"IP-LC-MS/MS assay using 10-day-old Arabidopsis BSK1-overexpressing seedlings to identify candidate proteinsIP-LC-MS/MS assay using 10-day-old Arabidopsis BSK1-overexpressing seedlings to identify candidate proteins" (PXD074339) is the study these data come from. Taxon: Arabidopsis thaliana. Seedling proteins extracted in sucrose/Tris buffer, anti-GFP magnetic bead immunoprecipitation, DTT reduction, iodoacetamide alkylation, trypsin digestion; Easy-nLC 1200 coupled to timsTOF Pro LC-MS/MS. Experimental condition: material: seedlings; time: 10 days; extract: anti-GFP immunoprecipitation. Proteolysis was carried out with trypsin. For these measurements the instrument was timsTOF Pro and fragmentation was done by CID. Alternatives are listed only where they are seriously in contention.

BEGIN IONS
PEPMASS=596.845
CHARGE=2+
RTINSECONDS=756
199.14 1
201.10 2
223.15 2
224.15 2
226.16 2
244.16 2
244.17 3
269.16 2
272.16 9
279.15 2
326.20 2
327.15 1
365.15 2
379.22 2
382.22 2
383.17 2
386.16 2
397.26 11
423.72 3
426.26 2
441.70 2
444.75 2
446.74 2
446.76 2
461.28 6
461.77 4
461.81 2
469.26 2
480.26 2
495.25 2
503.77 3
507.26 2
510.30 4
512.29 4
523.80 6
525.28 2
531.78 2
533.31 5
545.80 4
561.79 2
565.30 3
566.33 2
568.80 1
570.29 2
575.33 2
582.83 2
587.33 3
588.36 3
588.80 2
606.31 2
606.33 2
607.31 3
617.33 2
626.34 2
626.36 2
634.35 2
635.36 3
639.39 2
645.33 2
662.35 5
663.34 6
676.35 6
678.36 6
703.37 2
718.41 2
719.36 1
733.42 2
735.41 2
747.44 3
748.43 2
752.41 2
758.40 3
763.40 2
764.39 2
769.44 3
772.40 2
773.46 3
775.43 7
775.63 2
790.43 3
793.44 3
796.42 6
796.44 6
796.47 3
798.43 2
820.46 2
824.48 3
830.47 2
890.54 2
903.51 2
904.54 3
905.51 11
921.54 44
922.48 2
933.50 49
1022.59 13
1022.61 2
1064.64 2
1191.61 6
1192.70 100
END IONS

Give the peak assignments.
244.16 [a2], 272.16 [b2], 397.26 [y3], 461.28 [y8++], 523.80 [b9++], 662.35 [int(PARAEH)], 735.41 [y6-H2O], 796.42 [b7], 824.48 [y7], 903.51 [y8-H2O], 905.51 [a8], 921.54 [y8], 933.50 [b8], 1022.59 [y9], 1192.70 [prec]

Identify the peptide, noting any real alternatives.
[Carbamidomethyl]-ITPARAEHIK
Est. probability: 85%

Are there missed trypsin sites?
The sequence shows 1: after R5.

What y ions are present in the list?
y3, y7, y8 and y9.